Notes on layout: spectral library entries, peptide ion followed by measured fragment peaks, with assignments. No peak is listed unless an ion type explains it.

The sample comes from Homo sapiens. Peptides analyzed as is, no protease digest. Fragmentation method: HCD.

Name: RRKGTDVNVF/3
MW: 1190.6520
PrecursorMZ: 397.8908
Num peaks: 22
112.087 1 Imm-R-NH3
120.081 51 Imm-F
166.086 31 y1
186.123 1 int KG
265.155 2 y2
300.189 2 b5(2+)
348.698 3 b6-H2O(2+)
349.192 9 b6-NH3(2+)
357.704 100 b6(2+)
407.238 15 b7(2+)
455.254 2 b8-H2O(2+)
455.747 12 b8-NH3(2+)
464.260 83 b8(2+)
505.280 1 b9-NH3(2+)
513.794 2 b9(2+)
514.296 2 b9(2+)+i
582.349 2 b5-NH3
697.375 4 b6-NH3
714.404 3 b6
813.468 1 b7
910.488 3 b8-NH3
927.516 4 b8
Assignment confidence: 99%

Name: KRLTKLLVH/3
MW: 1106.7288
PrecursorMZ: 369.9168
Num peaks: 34
110.071 38 Imm-H
112.087 3 Imm-R-NH3
156.077 100 y1
199.180 5 int LL-CO
199.648 3 b3(2+)
227.176 6 int LL
230.150 3 int TK
237.136 5 y2-H2O
241.165 3 y4(2+)
250.170 2 b4(2+)
255.145 26 y2
268.177 16 b2-NH3
285.204 6 b2
296.698 3 y5-NH3(2+)
305.708 4 b5-NH3(2+)
314.219 5 b5(2+)
361.756 6 b6-H2O(2+)
362.253 6 b6-NH3(2+)
363.916 3 prec-H2O(3+)
364.237 5 prec-NH3(3+)
368.230 14 y3
381.264 3 b3-NH3
398.291 3 b3
427.309 3 b7(2+)
471.342 5 a4
481.319 12 y4
482.313 8 b4-NH3
499.336 13 b4
609.420 2 y5
610.405 7 b5-NH3
627.429 10 b5
722.514 2 b6-H2O
723.501 3 b6-NH3
740.524 3 b6
Assignment confidence: 99%

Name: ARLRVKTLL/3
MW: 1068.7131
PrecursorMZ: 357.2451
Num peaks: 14
132.102 76 y1
211.120 24 b2-NH3
249.169 37 b4(2+)
298.705 10 b5(2+)
362.752 52 b6(2+)
404.270 100 b7-H2O(2+)
412.784 17 y7-H2O(2+)
413.276 39 b7(2+)
469.819 15 b8(2+)
480.308 12 b4-NH3
579.376 14 b5-NH3
596.404 13 b5
707.471 8 b6-NH3
807.537 9 b7-H2O
Assignment confidence: 99%

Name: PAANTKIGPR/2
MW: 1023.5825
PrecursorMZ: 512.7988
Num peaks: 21
141.103 76 a2
169.098 80 b2
175.120 35 y1
230.150 12 int TK
240.135 37 b3
255.144 14 y2-NH3
272.172 12 y2
312.168 12 y3-NH3
329.195 37 y3
344.191 8 int NTK
354.178 15 b4
393.232 13 y7(2+)
425.253 8 y4-NH3
442.279 33 y4
464.273 23 y9(2+)
570.372 40 y5
671.422 41 y6
785.469 61 y7
856.502 91 y8
910.521 18 y9-NH3
927.537 100 y9
Assignment confidence: 99%

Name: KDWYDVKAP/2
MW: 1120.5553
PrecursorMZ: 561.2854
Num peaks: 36
101.107 6 a1
116.071 100 y1
136.076 9 Imm-Y
159.092 15 Imm-W
169.097 4 y2-H2O
187.108 43 y2
200.140 4 int KA
226.118 8 b2-H2O
227.103 7 b2-NH3
228.171 9 int VK
244.129 18 b2
274.119 14 int DW-CO
279.097 7 int YD
299.208 5 int VKA
302.114 27 int DW
315.204 6 y3
322.155 7 int WY-CO
343.198 6 int DVK
350.150 4 int WY
402.215 4 a3
413.182 6 b3-NH3
414.233 6 int DVKA
430.208 11 b3
465.177 19 int DWY
488.230 4 y8-H2O(2+)
495.245 4 b8-NH3(2+)
565.278 9 a4
580.205 12 int DWYD
593.269 11 b4
690.284 5 b5-H2O
691.274 6 b5-NH3
708.299 32 b5
779.376 13 a6
789.363 4 b6-H2O
807.369 16 b6
988.494 4 b8-H2O
Assignment confidence: 99%